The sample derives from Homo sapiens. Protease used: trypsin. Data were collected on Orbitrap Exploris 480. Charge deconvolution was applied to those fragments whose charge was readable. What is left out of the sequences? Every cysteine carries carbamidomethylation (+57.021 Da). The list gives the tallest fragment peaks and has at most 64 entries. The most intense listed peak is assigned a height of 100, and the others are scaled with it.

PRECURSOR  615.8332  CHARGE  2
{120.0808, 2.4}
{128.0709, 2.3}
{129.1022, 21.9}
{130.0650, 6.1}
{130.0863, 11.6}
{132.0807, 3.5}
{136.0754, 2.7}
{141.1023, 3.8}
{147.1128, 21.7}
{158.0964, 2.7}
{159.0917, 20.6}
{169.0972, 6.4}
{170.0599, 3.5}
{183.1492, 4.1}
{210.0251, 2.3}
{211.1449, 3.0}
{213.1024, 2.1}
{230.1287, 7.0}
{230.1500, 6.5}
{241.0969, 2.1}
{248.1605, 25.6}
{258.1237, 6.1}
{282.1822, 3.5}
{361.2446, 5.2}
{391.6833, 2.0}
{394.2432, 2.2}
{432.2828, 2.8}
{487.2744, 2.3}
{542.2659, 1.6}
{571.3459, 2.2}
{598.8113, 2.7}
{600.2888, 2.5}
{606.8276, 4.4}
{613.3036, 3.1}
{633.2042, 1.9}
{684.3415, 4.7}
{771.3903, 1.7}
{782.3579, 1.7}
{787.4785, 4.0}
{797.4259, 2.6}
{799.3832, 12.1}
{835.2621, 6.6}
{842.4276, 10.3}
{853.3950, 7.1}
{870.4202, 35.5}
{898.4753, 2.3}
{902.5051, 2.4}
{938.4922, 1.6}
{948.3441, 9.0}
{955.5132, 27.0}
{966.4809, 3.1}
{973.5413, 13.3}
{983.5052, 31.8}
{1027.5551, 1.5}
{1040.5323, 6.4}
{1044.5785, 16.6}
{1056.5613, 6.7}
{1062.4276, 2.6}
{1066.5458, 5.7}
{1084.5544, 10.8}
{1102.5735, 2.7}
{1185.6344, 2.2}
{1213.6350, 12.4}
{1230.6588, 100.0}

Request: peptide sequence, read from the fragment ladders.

Precursor at m/z 615.8332 and 2+, hence neutral mass 1229.652 Da.

Start at 19.018 (water plus a proton) and follow the y series from the C-terminus:
y1 147.1128: +128.0950 = K
y2 248.1605: +101.0477 = T
y3 361.2446: +113.0841 = L/I
y4 432.2828: +71.0382 = A
y 787.4785: +355.1957 = an open gap
y 902.5051: +115.0266 = D
y 973.5413: +71.0362 = A
y 1044.5785: +71.0372 = A
Delta (MH+ - last y): 186.08 = W

b series, N-terminal end first, starting from the mass of a proton (1.007):
b2 258.1237: +257.1164 = a gap, perhaps A + W, or E + Q
b 600.2888: +342.1651 = a gap, perhaps R + W
b 799.3832: +199.0944 = a gap, perhaps A + Q
b 870.4202: +71.0370 = A
b 983.5052: +113.0850 = L/I
b 1084.5544: +101.0492 = T
End of the b ladder to MH+ - H2O: 128.09 = K

Across the two ladders, b 600.2888 to the complement of y 787.4785: 156.10 = R

These singly charged ions give only part of the sequence: WAADR<gap 199.0944>ALTK. L stands for leucine or isoleucine, which have the same mass.

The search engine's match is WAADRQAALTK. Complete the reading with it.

199.0944 Da is QA, whose residues add up to 199.096.
Peptide mass: 1229.652 Da (calculated).

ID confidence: secure, 99%
Identified fragments: y1 147.1128, y2 248.1605, y3 361.2446, y4 432.2828, y7 787.4785, y7++ 394.2432, y8 902.5051, y9 973.5413, y9++ 487.2744, y10 1044.5785, b2 258.1237, b5 600.2888, b7 799.3832, b8 870.4202, b9 983.5052, b10 1084.5544, y1-H2O 129.1022, y1-NH3 130.0863, y2-H2O 230.1500, y10-NH3 1027.5551, b7-NH3 782.3579, b7-NH3++ 391.6833, b8-NH3 853.3950, b9-NH3 966.4809, b10-H2O 1066.5458, a2 230.1287, a7 771.3903, a8 842.4276, a9 955.5132, a10 1056.5613, p-H2O++ 606.8276, p 1230.6588, immonium W 159.0917